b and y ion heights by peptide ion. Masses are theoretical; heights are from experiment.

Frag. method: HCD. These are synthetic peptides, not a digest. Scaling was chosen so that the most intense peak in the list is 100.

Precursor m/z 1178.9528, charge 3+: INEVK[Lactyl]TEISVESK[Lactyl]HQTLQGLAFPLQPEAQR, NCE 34
175.119 (20) y(1) | 228.134 (33) b(2) | 303.178 (4) y(2) | 357.177 (54) b(3) | 374.215 (11) y(3) | 456.245 (9) b(4)
469.756 (4) y(8)^2 | 543.787 (3) b(9)^2 | 600.310 (54) y(5) | 656.361 (6) b(5) | 728.369 (10) y(6) | 841.453 (8) y(7)
938.505 (100) y(8) | 1085.574 (34) y(9) | 1086.568 (29) b(9) | 1156.611 (33) y(10) | 1225.642 (5) b(21)^2 | 1268.661 (5) y(22)^2
1269.695 (15) y(11) | 1326.716 (29) y(12) | 1440.249 (4) y(25)^2 | 1454.775 (12) y(13) | 1567.859 (7) y(14) | 1668.907 (5) y(15)
1796.965 (7) y(16)

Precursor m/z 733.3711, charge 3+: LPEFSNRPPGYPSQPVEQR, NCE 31
175.119 (30) y(1) | 211.144 (22) b(2) | 303.178 (18) y(2) | 314.674 (6) y(5)^2 | 340.187 (14) b(3) | 378.704 (2) y(6)^2
432.220 (4) y(3) | 470.746 (16) y(8)^2 | 471.246 (10) b(8)^2 | 487.255 (1) b(4) | 531.289 (5) y(4) | 552.278 (1) y(9)^2
628.341 (37) y(5) | 629.814 (1) b(11)^2 | 677.841 (11) y(12)^2 | 678.341 (4) b(12)^2 | 721.857 (6) b(13)^2 | 755.892 (8) y(13)^2
756.400 (4) y(6) | 812.913 (19) y(14)^2 | 834.412 (4) b(15)^2 | 843.432 (8) y(7) | 844.431 (8) b(7) | 856.429 (15) y(15)^2
929.963 (100) y(16)^2 | 940.485 (23) y(8) | 941.484 (9) b(8) | 994.485 (48) y(17)^2 | 1043.011 (23) y(18)^2 | 1103.548 (1) y(9)
1257.622 (1) y(11) | 1258.621 (2) b(11) | 1354.675 (3) y(12) | 1355.674 (5) b(12)

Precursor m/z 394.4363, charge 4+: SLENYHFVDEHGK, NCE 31
147.113 (10) y(1) | 171.100 (12) y(3)^2 | 201.123 (100) b(2) | 204.134 (16) y(2) | 235.622 (7) y(4)^2 | 293.135 (6) y(5)^2
323.491 (4) y(8)^3 | 330.166 (4) b(3) | 341.193 (13) y(3) | 342.669 (6) y(6)^2 | 372.669 (10) b(6)^2 | 377.845 (2) y(9)^3
415.860 (4) y(10)^3 | 470.236 (8) y(4) | 484.733 (15) y(8)^2 | 553.251 (3) b(9)^2 | 566.265 (7) y(9)^2 | 585.263 (20) y(5)
607.272 (1) b(5) | 623.286 (6) y(10)^2 | 684.331 (9) y(6) | 686.302 (1) b(11)^2 | 687.807 (2) y(11)^2 | 831.400 (12) y(7)
968.458 (2) y(8)

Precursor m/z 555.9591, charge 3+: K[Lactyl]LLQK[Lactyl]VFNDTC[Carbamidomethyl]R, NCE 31
175.119 (24) y(1) | 314.207 (22) b(2) | 378.237 (25) b(5)^2 | 427.292 (25) b(3) | 436.197 (1) y(3) | 501.305 (1) b(7)^2
551.224 (1) y(4) | 555.350 (100) b(4) | 755.466 (29) b(5) | 854.535 (8) b(6) | 1001.603 (1) b(7)

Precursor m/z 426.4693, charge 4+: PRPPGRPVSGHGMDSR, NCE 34
175.119 (7) y(1) | 254.161 (30) b(2) | 262.151 (95) y(2) | 331.198 (8) b(6)^2 | 351.653 (9) y(6)^2 | 377.178 (26) y(3)
380.212 (6) b(11)^3 | 399.220 (9) b(12)^3 | 481.242 (14) b(14)^3 | 501.286 (100) b(10)^2 | 508.218 (16) y(4) | 565.240 (60) y(5)
569.815 (7) b(11)^2 | 598.326 (7) b(12)^2 | 676.828 (14) y(13)^2 | 1042.474 (8) y(10)

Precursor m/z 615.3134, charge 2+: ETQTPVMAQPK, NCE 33
147.113 (4) y(1) | 231.098 (5) b(2) | 244.166 (31) y(2) | 337.189 (1) y(6)^2 | 359.156 (4) b(3) | 372.224 (6) y(3)
385.715 (15) y(7)^2 | 436.239 (2) y(8)^2 | 443.261 (13) y(4) | 460.204 (3) b(4) | 574.302 (25) y(5) | 673.370 (9) y(6)
770.423 (100) y(7) | 871.471 (24) y(8) | 999.529 (7) y(9)

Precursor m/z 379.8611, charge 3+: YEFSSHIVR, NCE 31
175.119 (68) y(1) | 262.669 (69) y(4)^2 | 274.187 (49) y(2) | 293.113 (32) b(2) | 306.185 (65) y(5)^2 | 349.701 (89) y(6)^2
376.156 (1) b(6)^2 | 387.271 (69) y(3) | 423.235 (100) y(7)^2 | 432.698 (1) b(7)^2 | 487.756 (32) y(8)^2 | 524.330 (47) y(4)
611.362 (73) y(5) | 698.394 (91) y(6) | 845.463 (1) y(7)

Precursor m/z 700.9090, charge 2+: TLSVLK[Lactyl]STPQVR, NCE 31
175.119 (100) y(1) | 215.139 (31) b(2) | 274.187 (6) y(2) | 302.171 (25) b(3) | 344.193 (3) y(6)^2 | 499.299 (17) y(4)
500.793 (1) y(8)^2 | 514.324 (5) b(5) | 600.346 (5) y(5) | 687.378 (59) y(6) | 887.495 (40) y(7) | 1000.579 (28) y(8)
1099.647 (7) y(9) | 1186.679 (13) y(10)

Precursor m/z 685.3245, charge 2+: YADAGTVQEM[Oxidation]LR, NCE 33
175.119 (37) y(1) | 235.108 (60) b(2) | 288.203 (10) y(2) | 350.135 (100) b(3) | 396.208 (4) y(6)^2 | 421.172 (6) b(4)
435.238 (13) y(3) | 478.193 (5) b(5) | 564.281 (31) y(4) | 692.340 (70) y(5) | 791.408 (51) y(6) | 892.456 (25) y(7)
949.477 (67) y(8) | 1020.514 (35) y(9) | 1135.541 (54) y(10) | 1206.578 (13) y(11)

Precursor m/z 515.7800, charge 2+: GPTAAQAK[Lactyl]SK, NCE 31
147.113 (100) y(1) | 155.081 (49) b(2) | 234.145 (12) y(2) | 256.129 (28) b(3) | 317.182 (3) y(5)^2 | 327.166 (10) b(4)
388.219 (3) y(7)^2 | 398.203 (3) b(5) | 434.261 (17) y(3) | 505.298 (15) y(4) | 526.262 (3) b(6) | 633.357 (26) y(5)
704.394 (40) y(6) | 775.431 (39) y(7) | 797.415 (1) b(8) | 876.479 (33) y(8) | 973.531 (1) y(9)